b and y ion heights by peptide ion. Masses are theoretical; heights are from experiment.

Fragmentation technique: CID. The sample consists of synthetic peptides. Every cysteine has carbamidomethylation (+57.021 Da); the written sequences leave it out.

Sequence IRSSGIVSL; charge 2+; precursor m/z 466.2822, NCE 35
mass:132.102 rel_int:1 id:y1
mass:219.134 rel_int:60 id:y2
mass:222.632 rel_int:1 id:b4++
mass:251.143 rel_int:1 id:b5++
mass:270.192 rel_int:2 id:b2
mass:307.685 rel_int:1 id:b6++
mass:318.202 rel_int:16 id:y3
mass:357.219 rel_int:7 id:b7++
mass:357.224 rel_int:7 id:b3
mass:400.735 rel_int:52 id:b8++
mass:409.740 rel_int:1 id:y8++
mass:431.286 rel_int:1 id:y4
mass:444.257 rel_int:4 id:b4
mass:488.308 rel_int:1 id:y5
mass:501.278 rel_int:1 id:b5
mass:575.340 rel_int:1 id:y6
mass:614.362 rel_int:32 id:b6
mass:662.372 rel_int:2 id:y7
mass:713.430 rel_int:100 id:b7
mass:800.462 rel_int:33 id:b8
mass:818.473 rel_int:1 id:y8

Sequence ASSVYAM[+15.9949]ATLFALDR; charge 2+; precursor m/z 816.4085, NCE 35
mass:246.108 rel_int:1 id:b3
mass:290.146 rel_int:10 id:y2
mass:345.177 rel_int:3 id:b4
mass:403.230 rel_int:25 id:y3
mass:418.237 rel_int:1 id:y7++
mass:474.267 rel_int:51 id:y4
mass:508.240 rel_int:5 id:b5
mass:527.273 rel_int:2 id:y9++
mass:562.792 rel_int:4 id:y10++
mass:579.277 rel_int:5 id:b6
mass:621.336 rel_int:100 id:y5
mass:644.324 rel_int:16 id:y11++
mass:693.858 rel_int:12 id:y12++
mass:726.313 rel_int:6 id:b7
mass:734.420 rel_int:37 id:y6
mass:737.374 rel_int:5 id:y13++
mass:797.350 rel_int:6 id:b8
mass:835.467 rel_int:51 id:y7
mass:898.398 rel_int:8 id:b9
mass:906.504 rel_int:50 id:y8
mass:1011.482 rel_int:15 id:b10
mass:1053.540 rel_int:51 id:y9
mass:1124.577 rel_int:76 id:y10
mass:1158.550 rel_int:12 id:b11
mass:1229.587 rel_int:7 id:b12
mass:1287.640 rel_int:64 id:y11
mass:1342.671 rel_int:7 id:b13
mass:1386.709 rel_int:2 id:y12
mass:1457.698 rel_int:3 id:b14
mass:1473.741 rel_int:1 id:y13

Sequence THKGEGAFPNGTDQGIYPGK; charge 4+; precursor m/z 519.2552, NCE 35
mass:147.113 rel_int:1 id:y1
mass:151.097 rel_int:2 id:y3++
mass:184.108 rel_int:1 id:b3++
mass:185.096 rel_int:2 id:b5+++
mass:204.103 rel_int:5 id:b6+++
mass:204.134 rel_int:5 id:y2
mass:232.629 rel_int:7 id:y4++
mass:239.114 rel_int:3 id:b2
mass:276.805 rel_int:6 id:b8+++
mass:277.140 rel_int:6 id:b5++
mass:289.171 rel_int:4 id:y5++
mass:301.187 rel_int:74 id:y3
mass:309.156 rel_int:2 id:b9+++
mass:317.682 rel_int:10 id:y6++
mass:341.169 rel_int:4 id:b7++
mass:347.170 rel_int:8 id:b10+++
mass:366.177 rel_int:4 id:b11+++
mass:367.209 rel_int:3 id:b3
mass:381.711 rel_int:19 id:y7++
mass:399.860 rel_int:16 id:b12+++
mass:414.704 rel_int:19 id:b8++
mass:424.230 rel_int:1 id:b4
mass:438.202 rel_int:35 id:b13+++
mass:463.230 rel_int:9 id:b9++
mass:464.250 rel_int:100 id:y4
mass:480.888 rel_int:38 id:b14+++
mass:489.748 rel_int:11 id:y9++
mass:499.895 rel_int:58 id:b15+++
mass:518.259 rel_int:1 id:y10++
mass:520.251 rel_int:1 id:b10++
mass:537.590 rel_int:36 id:b16+++
mass:548.762 rel_int:11 id:b11++
mass:553.273 rel_int:8 id:b5
mass:577.334 rel_int:23 id:y5
mass:599.286 rel_int:27 id:b12++
mass:610.294 rel_int:5 id:b6
mass:612.636 rel_int:1 id:y18+++
mass:624.295 rel_int:8 id:b18+++
mass:634.356 rel_int:71 id:y6
mass:643.303 rel_int:12 id:b19+++
mass:656.799 rel_int:26 id:b13++
mass:658.322 rel_int:6 id:y19+++
mass:681.331 rel_int:5 id:b7
mass:697.341 rel_int:3 id:y13++
mass:720.829 rel_int:21 id:b14++
mass:732.859 rel_int:4 id:y14++
mass:749.339 rel_int:72 id:b15++
mass:761.370 rel_int:1 id:y15++
mass:762.414 rel_int:13 id:y7
mass:805.882 rel_int:60 id:b16++
mass:828.400 rel_int:3 id:b8
mass:854.402 rel_int:1 id:y17++
mass:877.441 rel_int:7 id:y8
mass:887.413 rel_int:14 id:b17++
mass:918.450 rel_int:1 id:y18++
mass:925.453 rel_int:1 id:b9
mass:986.979 rel_int:1 id:y19++
mass:1035.510 rel_int:1 id:y10

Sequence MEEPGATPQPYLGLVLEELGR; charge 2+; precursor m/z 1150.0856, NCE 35
mass:345.224 rel_int:1 id:y3
mass:390.133 rel_int:1 id:b3
mass:474.267 rel_int:2 id:y4
mass:487.186 rel_int:1 id:b4
mass:544.207 rel_int:1 id:b5
mass:603.310 rel_int:3 id:y5
mass:615.244 rel_int:4 id:b6
mass:716.292 rel_int:19 id:b7
mass:716.394 rel_int:19 id:y6
mass:792.443 rel_int:3 id:y14++
mass:813.345 rel_int:1 id:b8
mass:815.462 rel_int:4 id:y7
mass:842.967 rel_int:2 id:y15++
mass:878.486 rel_int:1 id:y16++
mass:928.546 rel_int:1 id:y8
mass:941.403 rel_int:6 id:b9
mass:955.523 rel_int:100 id:y18++
mass:985.568 rel_int:9 id:y9
mass:1020.044 rel_int:12 id:y19++
mass:1038.456 rel_int:1 id:b10
mass:1084.565 rel_int:1 id:y20++
mass:1098.652 rel_int:4 id:y10
mass:1201.519 rel_int:1 id:b11
mass:1261.715 rel_int:1 id:y11
mass:1314.604 rel_int:3 id:b12
mass:1358.768 rel_int:21 id:y12
mass:1371.625 rel_int:1 id:b13
mass:1484.709 rel_int:2 id:b14
mass:1486.826 rel_int:2 id:y13
mass:1583.777 rel_int:53 id:b15
mass:1583.879 rel_int:53 id:y14
mass:1684.927 rel_int:10 id:y15
mass:1696.861 rel_int:2 id:b16
mass:1755.964 rel_int:1 id:y16
mass:1812.985 rel_int:1 id:y17
mass:1825.904 rel_int:1 id:b17
mass:1910.038 rel_int:1 id:y18
mass:1954.947 rel_int:1 id:b18

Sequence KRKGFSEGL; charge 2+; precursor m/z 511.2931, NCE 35
mass:189.123 rel_int:7 id:y2
mass:285.203 rel_int:7 id:b2
mass:309.198 rel_int:2 id:b5++
mass:318.166 rel_int:2 id:y3
mass:352.714 rel_int:7 id:b6++
mass:369.195 rel_int:1 id:y7++
mass:405.198 rel_int:4 id:y4
mass:413.298 rel_int:11 id:b3
mass:417.235 rel_int:100 id:b7++
mass:445.746 rel_int:68 id:b8++
mass:447.246 rel_int:9 id:y8++
mass:470.320 rel_int:3 id:b4
mass:552.266 rel_int:1 id:y5
mass:609.288 rel_int:2 id:y6
mass:617.388 rel_int:15 id:b5
mass:704.420 rel_int:5 id:b6
mass:737.383 rel_int:15 id:y7
mass:833.463 rel_int:9 id:b7
mass:890.484 rel_int:2 id:b8
mass:893.484 rel_int:7 id:y8

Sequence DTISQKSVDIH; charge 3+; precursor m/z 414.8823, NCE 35
mass:135.084 rel_int:1 id:y2++
mass:156.077 rel_int:15 id:y1
mass:192.598 rel_int:1 id:y3++
mass:269.161 rel_int:10 id:y2
mass:285.648 rel_int:2 id:y5++
mass:330.166 rel_int:1 id:b3
mass:349.695 rel_int:1 id:y6++
mass:380.695 rel_int:5 id:b7++
mass:384.188 rel_int:6 id:y3
mass:413.725 rel_int:1 id:y7++
mass:417.198 rel_int:1 id:b4
mass:430.230 rel_int:2 id:b8++
mass:483.256 rel_int:4 id:y4
mass:487.743 rel_int:3 id:b9++
mass:513.783 rel_int:100 id:y9++
mass:544.285 rel_int:4 id:b10++
mass:545.257 rel_int:4 id:b5
mass:564.306 rel_int:2 id:y10++
mass:570.288 rel_int:6 id:y5
mass:673.352 rel_int:1 id:b6
mass:698.383 rel_int:2 id:y6
mass:760.384 rel_int:1 id:b7
mass:826.442 rel_int:1 id:y7
mass:859.452 rel_int:1 id:b8
mass:913.474 rel_int:1 id:y8
mass:974.479 rel_int:1 id:b9

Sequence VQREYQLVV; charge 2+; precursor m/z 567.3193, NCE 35
mass:217.155 rel_int:3 id:y2
mass:228.134 rel_int:1 id:b2
mass:257.143 rel_int:1 id:b4++
mass:330.239 rel_int:1 id:y3
mass:338.674 rel_int:1 id:b5++
mass:384.235 rel_int:3 id:b3
mass:453.756 rel_int:1 id:y7++
mass:458.297 rel_int:1 id:y4
mass:459.246 rel_int:32 id:b7++
mass:508.780 rel_int:100 id:b8++
mass:513.278 rel_int:1 id:b4
mass:517.785 rel_int:1 id:y8++
mass:621.361 rel_int:1 id:y5
mass:676.341 rel_int:1 id:b5
mass:750.403 rel_int:1 id:y6
mass:804.400 rel_int:4 id:b6
mass:906.504 rel_int:1 id:y7
mass:917.484 rel_int:12 id:b7
mass:1016.552 rel_int:1 id:b8
mass:1034.563 rel_int:1 id:y8